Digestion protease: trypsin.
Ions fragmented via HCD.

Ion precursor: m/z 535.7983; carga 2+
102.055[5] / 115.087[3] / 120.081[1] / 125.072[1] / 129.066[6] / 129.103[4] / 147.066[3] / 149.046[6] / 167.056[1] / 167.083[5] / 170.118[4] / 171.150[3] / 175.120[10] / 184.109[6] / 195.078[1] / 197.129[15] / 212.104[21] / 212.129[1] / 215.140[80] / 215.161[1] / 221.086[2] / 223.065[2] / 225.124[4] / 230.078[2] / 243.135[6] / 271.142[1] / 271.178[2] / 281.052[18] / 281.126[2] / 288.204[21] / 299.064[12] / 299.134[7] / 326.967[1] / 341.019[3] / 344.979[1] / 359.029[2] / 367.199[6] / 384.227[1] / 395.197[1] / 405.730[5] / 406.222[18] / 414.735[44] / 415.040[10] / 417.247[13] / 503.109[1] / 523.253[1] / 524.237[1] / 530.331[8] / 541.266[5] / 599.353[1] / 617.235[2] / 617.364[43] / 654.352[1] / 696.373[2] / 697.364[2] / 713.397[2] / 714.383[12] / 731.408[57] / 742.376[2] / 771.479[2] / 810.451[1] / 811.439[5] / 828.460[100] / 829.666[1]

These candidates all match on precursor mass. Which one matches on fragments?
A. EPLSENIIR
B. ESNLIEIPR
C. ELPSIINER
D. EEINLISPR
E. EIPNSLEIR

Option E, EIPNSLEIR.

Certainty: very high
Ions assigned:
- y(1), 175.12
- y(2), 288.20
- y(3), 417.25
- y(4), 530.33
- y(5), 617.36
- y(6), 731.41
- y(7), 828.46
- y(7)++, 414.74
- b(2), 243.14
- b(5), 541.27
- b(6), 654.35
- y(2)-NH3, 271.18
- y(5)-H2O, 599.35
- y(6)-H2O, 713.40
- y(6)-NH3, 714.38
- y(7)-H2O, 810.45
- y(7)-NH3, 811.44
- y(7)-H2O++, 405.73
- y(7)-NH3++, 406.22
- b(2)-H2O, 225.12
- b(5)-H2O, 523.25
- b(5)-NH3, 524.24
- a(1), 102.06
- a(2), 215.14
- internal PN-CO, 184.11
- internal PN, 212.10
- internal PNS-H2O, 281.13
- internal PNS, 299.13